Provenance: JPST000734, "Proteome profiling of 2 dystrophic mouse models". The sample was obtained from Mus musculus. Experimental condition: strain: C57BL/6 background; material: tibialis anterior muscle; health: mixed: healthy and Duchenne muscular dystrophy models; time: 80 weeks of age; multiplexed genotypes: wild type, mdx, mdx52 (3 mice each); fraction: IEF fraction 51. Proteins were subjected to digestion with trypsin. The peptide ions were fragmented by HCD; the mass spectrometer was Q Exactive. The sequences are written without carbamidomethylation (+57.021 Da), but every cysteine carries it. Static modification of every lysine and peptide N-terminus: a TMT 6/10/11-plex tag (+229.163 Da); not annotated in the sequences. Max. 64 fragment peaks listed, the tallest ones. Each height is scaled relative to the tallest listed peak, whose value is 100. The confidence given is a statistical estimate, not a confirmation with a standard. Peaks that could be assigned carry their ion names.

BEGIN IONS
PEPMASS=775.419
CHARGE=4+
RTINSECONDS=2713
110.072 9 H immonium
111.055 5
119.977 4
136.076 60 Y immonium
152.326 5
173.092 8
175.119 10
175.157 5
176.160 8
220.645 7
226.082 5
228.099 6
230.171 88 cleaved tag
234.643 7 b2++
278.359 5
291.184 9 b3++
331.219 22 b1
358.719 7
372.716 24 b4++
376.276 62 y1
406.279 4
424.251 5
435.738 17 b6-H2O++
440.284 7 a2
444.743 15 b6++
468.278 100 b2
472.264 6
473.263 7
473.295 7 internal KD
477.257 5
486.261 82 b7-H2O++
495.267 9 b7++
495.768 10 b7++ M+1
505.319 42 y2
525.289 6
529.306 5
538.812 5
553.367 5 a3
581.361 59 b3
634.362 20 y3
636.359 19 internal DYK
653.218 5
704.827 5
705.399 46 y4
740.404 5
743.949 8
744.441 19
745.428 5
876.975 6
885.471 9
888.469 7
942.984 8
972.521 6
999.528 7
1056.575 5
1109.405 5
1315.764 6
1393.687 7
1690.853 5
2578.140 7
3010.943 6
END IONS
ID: THIYSGTLLDYKDEEGIAEEK (0.99)
Molecular formula: C130[13C]12H223N28[15N]3O45
Calculated mass: 3097.6428 Da
Intensity explained: 74%
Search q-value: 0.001
From protein: Tyrosine-protein kinase JAK1 (Jak1, P52332)